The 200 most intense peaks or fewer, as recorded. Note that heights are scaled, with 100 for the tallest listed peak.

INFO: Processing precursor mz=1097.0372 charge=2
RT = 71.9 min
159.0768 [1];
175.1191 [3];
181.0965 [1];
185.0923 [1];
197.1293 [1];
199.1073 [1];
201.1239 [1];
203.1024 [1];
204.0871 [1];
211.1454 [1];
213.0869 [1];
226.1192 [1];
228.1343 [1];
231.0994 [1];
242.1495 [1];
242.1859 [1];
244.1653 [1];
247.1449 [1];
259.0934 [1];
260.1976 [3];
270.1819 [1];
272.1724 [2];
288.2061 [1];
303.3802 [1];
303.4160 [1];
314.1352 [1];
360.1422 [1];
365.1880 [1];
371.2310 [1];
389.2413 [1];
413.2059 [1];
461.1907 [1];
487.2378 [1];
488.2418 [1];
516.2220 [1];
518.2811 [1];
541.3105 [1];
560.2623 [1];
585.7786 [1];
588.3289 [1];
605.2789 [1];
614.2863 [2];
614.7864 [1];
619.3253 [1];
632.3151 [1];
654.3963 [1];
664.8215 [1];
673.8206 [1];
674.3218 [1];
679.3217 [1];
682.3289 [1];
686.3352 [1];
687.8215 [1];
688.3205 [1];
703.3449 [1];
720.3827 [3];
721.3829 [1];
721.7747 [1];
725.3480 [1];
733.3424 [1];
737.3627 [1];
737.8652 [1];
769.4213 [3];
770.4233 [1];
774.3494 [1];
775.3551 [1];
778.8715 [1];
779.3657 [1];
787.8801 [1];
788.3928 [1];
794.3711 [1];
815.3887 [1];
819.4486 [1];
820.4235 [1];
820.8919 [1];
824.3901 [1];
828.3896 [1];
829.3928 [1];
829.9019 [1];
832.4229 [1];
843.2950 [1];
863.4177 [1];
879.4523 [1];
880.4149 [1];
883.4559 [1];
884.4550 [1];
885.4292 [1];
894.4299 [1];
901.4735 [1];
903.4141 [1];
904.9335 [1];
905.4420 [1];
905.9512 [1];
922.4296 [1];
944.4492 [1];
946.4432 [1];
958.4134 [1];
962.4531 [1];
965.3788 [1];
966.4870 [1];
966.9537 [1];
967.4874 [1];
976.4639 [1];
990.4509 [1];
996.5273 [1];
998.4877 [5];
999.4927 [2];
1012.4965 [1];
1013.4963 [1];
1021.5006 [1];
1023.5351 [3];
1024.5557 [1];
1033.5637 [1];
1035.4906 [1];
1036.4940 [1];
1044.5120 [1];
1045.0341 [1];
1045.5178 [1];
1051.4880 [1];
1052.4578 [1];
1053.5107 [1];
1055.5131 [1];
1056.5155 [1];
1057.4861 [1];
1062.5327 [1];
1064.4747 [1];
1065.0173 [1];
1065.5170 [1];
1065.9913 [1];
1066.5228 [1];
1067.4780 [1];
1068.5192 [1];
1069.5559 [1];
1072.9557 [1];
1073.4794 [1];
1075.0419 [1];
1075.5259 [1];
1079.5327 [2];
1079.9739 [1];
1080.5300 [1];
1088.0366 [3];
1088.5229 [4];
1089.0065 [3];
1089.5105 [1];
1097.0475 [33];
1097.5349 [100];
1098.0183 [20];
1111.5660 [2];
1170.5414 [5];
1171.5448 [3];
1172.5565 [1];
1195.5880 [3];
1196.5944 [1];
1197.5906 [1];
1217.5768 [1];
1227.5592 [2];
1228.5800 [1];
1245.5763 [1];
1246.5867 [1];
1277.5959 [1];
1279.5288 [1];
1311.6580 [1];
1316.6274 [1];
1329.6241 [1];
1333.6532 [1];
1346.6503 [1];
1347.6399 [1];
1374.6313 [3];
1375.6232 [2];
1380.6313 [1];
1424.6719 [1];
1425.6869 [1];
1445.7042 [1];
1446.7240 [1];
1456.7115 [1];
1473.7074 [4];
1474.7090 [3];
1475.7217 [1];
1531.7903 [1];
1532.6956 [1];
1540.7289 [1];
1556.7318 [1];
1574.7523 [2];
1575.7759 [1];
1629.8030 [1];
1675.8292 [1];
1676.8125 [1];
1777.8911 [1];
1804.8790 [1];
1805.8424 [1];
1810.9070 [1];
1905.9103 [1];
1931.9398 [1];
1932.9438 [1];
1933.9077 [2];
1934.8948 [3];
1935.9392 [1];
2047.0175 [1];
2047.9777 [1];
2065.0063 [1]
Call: (cam)-IVDRIDNDGDGFVTTEELK
P(correct): 0.40
Peak assignments:
  260.20 y2
  389.24 y3
  518.28 y4
  619.33 y5
  720.38 y6
  819.45 y7
  1023.54 y9
  1195.59 y11
  1424.67 y13
  904.93 y16²⁺
  962.45 y17²⁺
  270.18 b2
  541.31 b4
  654.40 b5
  769.42 b6
  883.46 b7
  998.49 b8
  1055.51 b9
  1170.54 b10
  585.78 b10²⁺
  1227.56 b11
  614.29 b11²⁺
  1374.63 b12
  687.82 b12²⁺
  1473.71 b13
  737.36 b13²⁺
  1574.75 b14
  787.88 b14²⁺
  1933.91 b17
  371.23 y3-H2O
  703.34 y6-NH3
  1905.91 y17-H2O
  605.28 b11-H2O²⁺
  1556.73 b14-H2O
  778.87 b14-H2O²⁺
  779.37 b14-NH3²⁺
  829.39 b15-H2O²⁺
  242.19 a2
  1445.70 a13
  1088.04 precursor-H2O²⁺
  1088.52 precursor-NH3²⁺
  1097.05 precursor²⁺
  185.09 TT-H2O internal
  201.12 VT internal
  203.10 TT internal
  213.09 TE-H2O internal
  231.10 TE internal
  247.14 FV internal
  259.09 EE internal
  360.14 TEE internal
  461.19 TTEE internal
  614.79 b11²⁺ M+1
  688.32 b12²⁺ M+1
  721.38 y6 M+1
  737.87 b13²⁺ M+1
  770.42 b6 M+1
  829.90 b15-H2O²⁺ M+1
  884.46 b7 M+1
  905.44 y16²⁺ M+1
  905.95 y16²⁺ M+2
  999.49 b8 M+1
  1056.52 b9 M+1
  1171.54 b10 M+1
  1172.56 b10 M+2
  1196.59 y11 M+1
  1197.59 y11 M+2
  1375.62 b12 M+1
  1425.69 y13 M+1
  1474.71 b13 M+1
  1475.72 b13 M+2
  1934.89 b17 M+1

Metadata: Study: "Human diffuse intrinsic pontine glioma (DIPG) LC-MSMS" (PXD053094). The sample comes from Homo sapiens. Proteolysis was carried out with trypsin. Mass spectrometer: Q Exactive HF. Fragmentation method: HCD.